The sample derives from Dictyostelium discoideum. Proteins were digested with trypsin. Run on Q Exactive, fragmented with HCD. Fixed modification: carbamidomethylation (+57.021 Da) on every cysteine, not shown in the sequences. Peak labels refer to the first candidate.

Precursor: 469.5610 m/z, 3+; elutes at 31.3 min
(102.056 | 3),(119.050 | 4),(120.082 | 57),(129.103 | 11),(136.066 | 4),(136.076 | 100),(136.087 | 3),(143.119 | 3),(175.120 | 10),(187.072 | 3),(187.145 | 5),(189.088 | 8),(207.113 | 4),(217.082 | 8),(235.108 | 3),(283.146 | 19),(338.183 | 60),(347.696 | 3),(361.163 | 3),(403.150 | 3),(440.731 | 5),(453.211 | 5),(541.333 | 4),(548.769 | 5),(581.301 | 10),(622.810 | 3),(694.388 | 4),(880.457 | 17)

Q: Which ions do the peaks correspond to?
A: y1 (175.12) | y2 (338.18) | y3 (453.21) | y4 (581.30) | y5 (694.39) | y5 2+ (347.70) | y7 (880.46) | y7 2+ (440.73) | y9 2+ (548.77) | a2 (283.15) | int. EG (187.07) | int. SE-CO (189.09) | int. FS-CO (207.11) | int. SE (217.08) | int. FS (235.11) | int. SEGE (403.15) | imm E (102.06) | imm F (120.08) | imm Y (136.08)

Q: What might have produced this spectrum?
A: YFSEGEIKDYR (firm, 99%)

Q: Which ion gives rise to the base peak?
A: m/z 136.076 is assigned as imm Y, that is, the immonium ion of tyrosine.

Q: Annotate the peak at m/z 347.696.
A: The ion y5 2+ gives the peak at m/z 347.696; it corresponds to the last 5 residues (IKDYR), charge 2+.

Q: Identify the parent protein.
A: Thioredoxin domain-containing protein (DDB_G0293378, Q54BW3), residues 104 to 114.